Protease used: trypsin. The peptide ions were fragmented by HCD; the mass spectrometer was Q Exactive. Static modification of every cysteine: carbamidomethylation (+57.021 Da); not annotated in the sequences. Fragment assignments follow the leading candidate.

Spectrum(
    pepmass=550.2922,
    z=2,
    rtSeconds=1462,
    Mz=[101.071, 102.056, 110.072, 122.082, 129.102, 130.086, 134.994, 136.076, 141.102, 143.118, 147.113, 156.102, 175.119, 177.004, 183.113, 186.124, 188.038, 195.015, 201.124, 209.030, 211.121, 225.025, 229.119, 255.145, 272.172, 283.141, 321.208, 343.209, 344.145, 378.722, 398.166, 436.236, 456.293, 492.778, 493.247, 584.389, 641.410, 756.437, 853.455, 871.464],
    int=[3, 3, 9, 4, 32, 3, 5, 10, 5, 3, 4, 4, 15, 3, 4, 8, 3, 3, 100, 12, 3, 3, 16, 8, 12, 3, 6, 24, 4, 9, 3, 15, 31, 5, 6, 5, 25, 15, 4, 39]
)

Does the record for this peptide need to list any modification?
None to report.

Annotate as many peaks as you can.
y1 +R at 175.119, y2 +P at 272.172, y3 +A at 343.209, y4 +I at 456.293, y5 +K at 584.389, y6 +G at 641.410, y6^2 at 321.208, y7 +D at 756.437, y7^2 at 378.722, y8 +D at 871.464, y8^2 at 436.236, y9^2 +I at 492.778, b2 +DI at 229.119, b3 +D at 344.145, y2-NH3 at 255.145, y8-H2O at 853.455, a2 at 201.124, int GK at 186.124

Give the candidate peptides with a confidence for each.
DIDDGKIAPR
ID confidence: 0.99
Lower-ranked matches: none